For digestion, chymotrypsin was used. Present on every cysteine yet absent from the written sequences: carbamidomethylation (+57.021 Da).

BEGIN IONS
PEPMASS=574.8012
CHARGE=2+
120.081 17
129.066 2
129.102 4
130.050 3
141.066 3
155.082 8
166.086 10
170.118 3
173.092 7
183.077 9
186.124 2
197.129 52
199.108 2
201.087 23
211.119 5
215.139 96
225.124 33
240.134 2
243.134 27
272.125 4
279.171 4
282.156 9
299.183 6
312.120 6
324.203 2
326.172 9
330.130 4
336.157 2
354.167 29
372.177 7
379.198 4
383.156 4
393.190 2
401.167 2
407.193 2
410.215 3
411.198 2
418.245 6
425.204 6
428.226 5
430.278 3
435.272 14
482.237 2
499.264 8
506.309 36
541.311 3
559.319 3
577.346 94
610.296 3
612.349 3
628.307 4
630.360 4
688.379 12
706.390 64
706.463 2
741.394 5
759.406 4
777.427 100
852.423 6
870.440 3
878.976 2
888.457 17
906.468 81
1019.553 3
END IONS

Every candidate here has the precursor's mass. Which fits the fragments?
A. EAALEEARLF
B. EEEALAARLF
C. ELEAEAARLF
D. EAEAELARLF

It is C, ELEAEAARLF. The matched b and y ions number 8 for A, 7 for B, 12 for C and 9 for D.

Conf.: 0.99
Explained peaks:
- 120.081: imm. F
- 166.086: y1
- 173.092: int. EA-CO
- 183.077: int. EA-H2O
- 201.087: int. EA
- 215.139: a2
- 225.124: b2-H2O
- 243.134: b2
- 272.125: int. AEA
- 279.171: y2
- 299.183: int. AAR
- 312.120: int. EAE-H2O
- 330.130: int. EAE
- 354.167: b3-H2O
- 372.177: b3
- 401.167: int. EAEA
- 418.245: y3-NH3
- 425.204: b4-H2O
- 428.226: int. EAAR
- 435.272: y3
- 506.309: y4
- 577.346: y5
- 688.379: y6-H2O
- 706.390: y6
- 777.427: y7
- 852.423: b8-H2O
- 870.440: b8
- 888.457: y8-H2O
- 906.468: y8
- 1019.553: y9